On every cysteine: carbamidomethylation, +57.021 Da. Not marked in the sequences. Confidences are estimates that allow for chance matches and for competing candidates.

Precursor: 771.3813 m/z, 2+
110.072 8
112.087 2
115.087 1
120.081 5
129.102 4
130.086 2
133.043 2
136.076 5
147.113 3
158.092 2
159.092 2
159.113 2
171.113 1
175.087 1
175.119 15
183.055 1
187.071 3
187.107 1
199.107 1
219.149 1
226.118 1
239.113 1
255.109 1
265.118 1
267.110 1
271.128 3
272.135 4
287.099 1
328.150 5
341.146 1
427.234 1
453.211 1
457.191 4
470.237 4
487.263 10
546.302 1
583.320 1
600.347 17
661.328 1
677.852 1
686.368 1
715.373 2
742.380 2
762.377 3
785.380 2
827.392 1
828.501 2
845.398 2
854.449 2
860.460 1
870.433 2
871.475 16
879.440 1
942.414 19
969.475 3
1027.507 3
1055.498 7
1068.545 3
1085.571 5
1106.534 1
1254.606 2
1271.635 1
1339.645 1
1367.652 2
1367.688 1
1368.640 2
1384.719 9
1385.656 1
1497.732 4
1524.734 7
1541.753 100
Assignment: (fo)-ELGEVDRDIPTNR
Probability correct: 90%
Modifications: formylation on the N-terminus | Backbone bonds with an ion: 9 of 12 | Order taken from the database: V5-D6, P10-N12
Ions assigned:
112.087 → R-17 immonium
158.092 → y1-17
171.113 → internal-LG
175.119 → y1
187.071 → internal-GE
199.107 → internal-PT
271.128 → b2
272.135 → y2-17
328.150 → b3
427.234 → y7-18^2
457.191 → b4
470.237 → y4-17
487.263 → y4
583.320 → y5-17
600.347 → y5
715.373 → y6
762.377 → precursor-18^2
827.392 → b7
854.449 → y7-17
871.475 → y7
942.414 → b8
969.475 → y8-17
1027.507 → a9
1055.498 → b9
1068.545 → y9-17
1085.571 → y9
1254.606 → y11-17
1271.635 → y11
1339.645 → a12
1367.652 → b12
1367.688 → y12-17
1384.719 → y12
1541.753 → precursor

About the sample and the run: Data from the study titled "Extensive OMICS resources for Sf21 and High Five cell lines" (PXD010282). Organisms in this study: Spodoptera frugiperda and Trichoplusia ni. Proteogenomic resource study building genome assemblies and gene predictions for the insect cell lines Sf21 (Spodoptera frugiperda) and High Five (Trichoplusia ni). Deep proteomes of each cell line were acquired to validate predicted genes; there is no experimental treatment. The enzyme used for digestion was trypsin. The peak lists were processed by MaxQuant, which moves fragments of known charge to their 1+ m/z.